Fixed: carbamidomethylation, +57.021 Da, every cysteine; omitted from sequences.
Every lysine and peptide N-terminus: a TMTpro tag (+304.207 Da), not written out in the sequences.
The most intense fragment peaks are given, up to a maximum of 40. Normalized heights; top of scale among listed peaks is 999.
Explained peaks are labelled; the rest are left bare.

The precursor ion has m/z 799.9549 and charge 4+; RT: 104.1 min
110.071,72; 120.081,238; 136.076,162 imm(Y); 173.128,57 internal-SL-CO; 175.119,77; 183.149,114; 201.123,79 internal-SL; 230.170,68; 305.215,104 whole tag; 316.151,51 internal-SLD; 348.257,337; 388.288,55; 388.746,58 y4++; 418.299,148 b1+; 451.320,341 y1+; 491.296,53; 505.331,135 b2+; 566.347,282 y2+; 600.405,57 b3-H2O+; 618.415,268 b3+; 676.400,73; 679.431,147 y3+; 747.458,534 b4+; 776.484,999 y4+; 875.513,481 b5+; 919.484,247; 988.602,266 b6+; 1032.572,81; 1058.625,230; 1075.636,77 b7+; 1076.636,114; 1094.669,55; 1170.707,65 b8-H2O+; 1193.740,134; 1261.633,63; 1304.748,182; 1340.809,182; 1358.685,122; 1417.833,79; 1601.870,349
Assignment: LSLEQLSLDLYQGTGSLAQVPLDK
Confidence in the match: 90%
Modifications: only the fixed ones | Calculated mass: 3195.7888 Da | Bond coverage: 11 of 23 | Precursor neutral mass: 3195.790 Da | Order not fixed by the main ion series: L8-V20

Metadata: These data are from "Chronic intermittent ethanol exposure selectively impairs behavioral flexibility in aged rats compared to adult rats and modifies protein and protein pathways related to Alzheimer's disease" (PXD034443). The sample was taken from Rattus norvegicus. Protease used: trypsin. The instrument in this experiment was Q Exactive HF.